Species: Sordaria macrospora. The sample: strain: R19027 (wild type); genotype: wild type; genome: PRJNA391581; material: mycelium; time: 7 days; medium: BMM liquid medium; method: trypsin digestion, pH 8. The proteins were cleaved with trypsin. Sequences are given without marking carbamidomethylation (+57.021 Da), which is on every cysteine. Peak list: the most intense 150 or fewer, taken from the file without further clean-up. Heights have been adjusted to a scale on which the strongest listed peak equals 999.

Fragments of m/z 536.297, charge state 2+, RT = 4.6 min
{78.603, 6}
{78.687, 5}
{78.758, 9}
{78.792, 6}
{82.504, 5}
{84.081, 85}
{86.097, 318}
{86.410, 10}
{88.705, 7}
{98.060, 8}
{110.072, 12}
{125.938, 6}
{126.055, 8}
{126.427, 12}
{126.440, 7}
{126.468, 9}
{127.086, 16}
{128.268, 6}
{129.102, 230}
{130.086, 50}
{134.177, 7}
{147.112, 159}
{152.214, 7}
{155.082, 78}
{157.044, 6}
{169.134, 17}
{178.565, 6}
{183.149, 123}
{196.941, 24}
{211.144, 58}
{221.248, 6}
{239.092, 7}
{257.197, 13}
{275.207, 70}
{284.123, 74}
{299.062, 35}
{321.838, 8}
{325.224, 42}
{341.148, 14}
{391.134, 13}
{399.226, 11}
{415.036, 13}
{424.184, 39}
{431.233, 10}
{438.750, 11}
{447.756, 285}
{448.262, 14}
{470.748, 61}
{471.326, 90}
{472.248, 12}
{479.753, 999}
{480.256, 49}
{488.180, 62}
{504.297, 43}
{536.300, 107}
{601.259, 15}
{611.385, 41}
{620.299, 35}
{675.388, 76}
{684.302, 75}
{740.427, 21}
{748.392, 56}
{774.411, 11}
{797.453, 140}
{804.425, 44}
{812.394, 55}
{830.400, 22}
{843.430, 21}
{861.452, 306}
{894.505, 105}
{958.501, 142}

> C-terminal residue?
Lysine, symbol K.

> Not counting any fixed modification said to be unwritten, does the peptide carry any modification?
Modified: yes (oxidation on M6).

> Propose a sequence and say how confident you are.
IPGEGM(+15.99)PVKK
Confidence in the match: confident
Other contenders: none

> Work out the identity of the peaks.
147.112 y1; 275.207 y2; 471.326 y4; 675.388 y6; 804.425 y7; 861.452 y8; 431.233 y8++; 958.501 y9; 479.753 y9++; 211.144 b2; 601.259 b6; 129.102 y1-H2O; 130.086 y1-NH3; 257.197 y2-H2O; 611.385 y6-CH4SO; 740.427 y7-CH4SO; 797.453 y8-CH4SO; 843.430 y8-H2O; 399.226 y8-CH4SO++; 894.505 y9-CH4SO; 447.756 y9-CH4SO++; 470.748 y9-H2O++; 183.149 a2; 504.297 parent-CH4SO++; 127.086 int(PG-CO); 155.082 int(PG); 284.123 int(PGE); 325.224 int(PVK); 341.148 int(PGEG); 488.180 int(PGEGM(+15.99)); 84.081 Imm-K-NH3; 86.097 Imm-L/I; 480.256 y9++ isotope

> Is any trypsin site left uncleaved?
1 altogether: after K9.

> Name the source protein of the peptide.
Uncharacterized protein (SMACR_01899, A0A8S8ZZM3), residues 328 to 337.

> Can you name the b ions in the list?
b2 and b6.

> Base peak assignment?
m/z 479.753 is assigned as y9++, that is, the last 9 residues (PGEGMPVKK), charge 2+.